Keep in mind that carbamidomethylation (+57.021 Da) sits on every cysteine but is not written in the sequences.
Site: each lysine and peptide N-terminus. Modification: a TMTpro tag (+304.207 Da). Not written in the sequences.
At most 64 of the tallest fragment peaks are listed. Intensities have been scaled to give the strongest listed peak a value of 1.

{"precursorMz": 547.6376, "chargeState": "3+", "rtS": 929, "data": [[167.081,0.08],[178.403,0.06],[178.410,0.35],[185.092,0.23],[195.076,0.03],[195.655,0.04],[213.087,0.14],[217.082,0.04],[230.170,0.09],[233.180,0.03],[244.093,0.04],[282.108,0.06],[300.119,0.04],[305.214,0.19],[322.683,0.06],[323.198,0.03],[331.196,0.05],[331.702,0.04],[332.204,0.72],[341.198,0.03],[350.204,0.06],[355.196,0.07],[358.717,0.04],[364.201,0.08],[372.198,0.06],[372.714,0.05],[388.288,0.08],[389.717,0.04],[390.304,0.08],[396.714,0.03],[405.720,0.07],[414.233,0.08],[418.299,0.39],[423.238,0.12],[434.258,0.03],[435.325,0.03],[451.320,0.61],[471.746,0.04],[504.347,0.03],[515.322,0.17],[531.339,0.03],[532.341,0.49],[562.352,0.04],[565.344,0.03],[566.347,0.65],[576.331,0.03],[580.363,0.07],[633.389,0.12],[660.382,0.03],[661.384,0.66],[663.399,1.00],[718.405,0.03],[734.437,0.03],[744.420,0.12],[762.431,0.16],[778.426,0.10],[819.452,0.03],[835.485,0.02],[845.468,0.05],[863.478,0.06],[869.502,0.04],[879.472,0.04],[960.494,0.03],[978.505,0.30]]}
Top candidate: LNETTDPDK [firm, 99%]
Mods: only the fixed ones | Backbone bonds with an ion: 8 of 8 | Protein's organism: Homo sapiens | Observed mass: 1639.891 Da | Order taken from the database: none
Explained peaks: {"y3": 663.399, "y3 2+": 332.204, "b3": 661.384, "y2": 566.347, "y1": 451.320, "b2": 532.341, "b1": 418.299, "b6": 978.505, "int. DP-CO": 185.092, "cleaved tag": 305.214, "b4": 762.431, "int. DP": 213.087, "a3": 633.389, "b4-H2O": 744.420, "y4": 778.426, "a1": 390.304, "b5": 863.478, "b5-H2O": 845.468, "int. TD": 217.082, "y4 2+": 389.717, "y5": 879.472, "int. NE": 244.093, "a4": 734.437, "a2": 504.347, "b6-H2O": 960.494, "y3-H2O 2+": 323.198, "a5": 835.485}

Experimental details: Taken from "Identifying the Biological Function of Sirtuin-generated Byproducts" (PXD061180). Sample: Homo sapiens. Sample details: strain: HCT116; material: cell lysate; extract: soluble fraction after 48-58 °C heat gradient; multiplexed treatments: water control, O-acetyl-ADP-ribose, ADP-ribose, nicotinamide, NAD, AMP (1 mM each). Digestion protease: trypsin. Which instrument and fragmentation? Orbitrap Fusion Lumos and HCD.